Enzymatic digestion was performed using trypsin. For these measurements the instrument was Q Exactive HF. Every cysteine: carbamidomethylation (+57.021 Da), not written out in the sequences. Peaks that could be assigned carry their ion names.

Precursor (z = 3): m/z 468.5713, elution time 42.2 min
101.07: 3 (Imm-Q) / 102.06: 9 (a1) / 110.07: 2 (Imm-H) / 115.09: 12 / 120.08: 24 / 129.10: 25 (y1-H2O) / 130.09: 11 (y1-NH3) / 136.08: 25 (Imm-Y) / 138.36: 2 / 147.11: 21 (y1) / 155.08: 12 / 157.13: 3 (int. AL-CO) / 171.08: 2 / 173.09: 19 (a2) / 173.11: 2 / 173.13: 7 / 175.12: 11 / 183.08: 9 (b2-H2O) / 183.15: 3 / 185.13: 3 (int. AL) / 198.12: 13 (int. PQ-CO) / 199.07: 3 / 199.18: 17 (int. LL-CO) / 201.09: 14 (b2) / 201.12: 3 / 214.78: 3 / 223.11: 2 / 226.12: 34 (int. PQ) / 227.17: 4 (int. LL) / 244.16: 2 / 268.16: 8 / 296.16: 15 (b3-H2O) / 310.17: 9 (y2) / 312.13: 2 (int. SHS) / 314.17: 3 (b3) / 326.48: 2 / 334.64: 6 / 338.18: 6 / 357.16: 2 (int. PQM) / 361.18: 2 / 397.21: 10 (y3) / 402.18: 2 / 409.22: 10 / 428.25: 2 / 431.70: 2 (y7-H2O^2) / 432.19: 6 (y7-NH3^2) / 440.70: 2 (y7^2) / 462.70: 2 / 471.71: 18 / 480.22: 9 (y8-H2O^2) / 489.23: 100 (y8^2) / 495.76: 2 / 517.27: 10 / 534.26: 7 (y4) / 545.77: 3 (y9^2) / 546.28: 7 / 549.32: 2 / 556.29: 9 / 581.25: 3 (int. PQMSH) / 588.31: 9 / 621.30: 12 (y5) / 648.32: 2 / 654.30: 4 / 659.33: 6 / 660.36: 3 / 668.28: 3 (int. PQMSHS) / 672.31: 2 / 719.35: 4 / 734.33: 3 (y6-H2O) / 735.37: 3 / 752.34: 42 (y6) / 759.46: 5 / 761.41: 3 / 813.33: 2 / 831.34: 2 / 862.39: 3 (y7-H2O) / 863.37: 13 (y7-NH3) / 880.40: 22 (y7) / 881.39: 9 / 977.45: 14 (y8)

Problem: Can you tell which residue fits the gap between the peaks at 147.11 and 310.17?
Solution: A difference of 163.06 is observed; it matches tyrosine (Y), residue mass 163.06.

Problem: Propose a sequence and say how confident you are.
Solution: EALLPQMSHSYK
Chance of being right: 99%
Runners-up: -